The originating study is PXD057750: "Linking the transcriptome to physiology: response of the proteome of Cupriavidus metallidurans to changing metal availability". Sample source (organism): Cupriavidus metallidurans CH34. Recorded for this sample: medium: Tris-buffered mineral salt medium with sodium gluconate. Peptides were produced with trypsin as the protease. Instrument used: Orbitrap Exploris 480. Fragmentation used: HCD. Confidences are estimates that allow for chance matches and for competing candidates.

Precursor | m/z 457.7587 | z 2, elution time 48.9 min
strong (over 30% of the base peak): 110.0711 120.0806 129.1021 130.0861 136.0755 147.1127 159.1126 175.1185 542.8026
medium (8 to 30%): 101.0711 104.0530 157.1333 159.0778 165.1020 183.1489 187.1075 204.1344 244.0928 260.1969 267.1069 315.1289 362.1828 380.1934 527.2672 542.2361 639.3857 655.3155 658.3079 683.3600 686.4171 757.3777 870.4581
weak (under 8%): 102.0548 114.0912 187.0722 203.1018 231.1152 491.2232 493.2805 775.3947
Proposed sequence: FQHELIK (prob. 95%)
Theoretical neutral mass: 913.5022 Da; Intensity explained: 43%; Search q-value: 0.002; Protein match: Large ribosomal subunit protein bL17 (rplQ, Q1LI64); Protein's organism: Cupriavidus metallidurans; Precursor neutral mass: 913.503 Da; Stretches of unproven order: F1-Q2, H3-E4
Matched peaks: 147.11: y1, 260.20: y2, 639.39: y5, 542.24: b4, 655.32: b5, 129.10: y1-H2O, 130.09: y1-NH3, 362.18: HEL-H2O internal, 380.19: HEL internal, 493.28: HELI internal, 101.07: immonium Q, 102.05: immonium E, 110.07: immonium H, 120.08: immonium F